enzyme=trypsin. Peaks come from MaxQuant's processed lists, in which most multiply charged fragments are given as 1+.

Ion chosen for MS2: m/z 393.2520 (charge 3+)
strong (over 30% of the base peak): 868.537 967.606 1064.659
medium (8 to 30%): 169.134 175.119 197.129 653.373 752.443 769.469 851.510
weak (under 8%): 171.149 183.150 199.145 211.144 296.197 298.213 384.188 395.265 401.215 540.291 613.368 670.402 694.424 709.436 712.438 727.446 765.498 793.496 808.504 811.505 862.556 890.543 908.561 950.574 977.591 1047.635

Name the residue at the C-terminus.
Arginine (R).

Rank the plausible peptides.
LPVVVIRPER [very strong]

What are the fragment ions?
y8 at 967.606, y9 at 1064.659, y7 at 868.537, PV-CO internal at 169.134, y6 at 769.469, y6-NH3 at 752.443, PV internal at 197.129, y7-NH3 at 851.510, y1 at 175.119, y5-NH3 at 653.373, VV-CO internal at 171.149, y3 at 401.215, y5 at 670.402, VV internal at 199.145, PVV internal at 296.197, y4-NH3 at 540.291, a2 at 183.150, y8-NH3 at 950.574, b2 at 211.144, y9-NH3 at 1047.635, PVVV internal at 395.265, y3-NH3 at 384.188, VVV internal at 298.213